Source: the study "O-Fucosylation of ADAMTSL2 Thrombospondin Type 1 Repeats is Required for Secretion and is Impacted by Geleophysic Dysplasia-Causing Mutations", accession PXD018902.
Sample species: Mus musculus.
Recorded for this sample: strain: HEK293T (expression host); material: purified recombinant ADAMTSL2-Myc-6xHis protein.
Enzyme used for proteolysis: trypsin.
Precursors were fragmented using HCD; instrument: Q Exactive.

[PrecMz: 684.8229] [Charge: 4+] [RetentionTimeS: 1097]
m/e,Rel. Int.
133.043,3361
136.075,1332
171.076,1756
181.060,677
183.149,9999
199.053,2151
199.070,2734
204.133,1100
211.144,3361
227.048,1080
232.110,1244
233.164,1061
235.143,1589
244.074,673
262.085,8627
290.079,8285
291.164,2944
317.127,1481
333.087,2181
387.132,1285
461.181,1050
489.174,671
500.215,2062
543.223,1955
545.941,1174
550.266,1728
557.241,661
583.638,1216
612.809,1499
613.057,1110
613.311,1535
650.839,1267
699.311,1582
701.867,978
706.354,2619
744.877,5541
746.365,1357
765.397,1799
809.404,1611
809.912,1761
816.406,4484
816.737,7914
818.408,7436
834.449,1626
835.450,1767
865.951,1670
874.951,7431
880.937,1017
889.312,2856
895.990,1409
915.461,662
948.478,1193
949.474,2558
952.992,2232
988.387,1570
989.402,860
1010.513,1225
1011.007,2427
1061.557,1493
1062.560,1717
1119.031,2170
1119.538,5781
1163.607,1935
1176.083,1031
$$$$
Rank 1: unassigned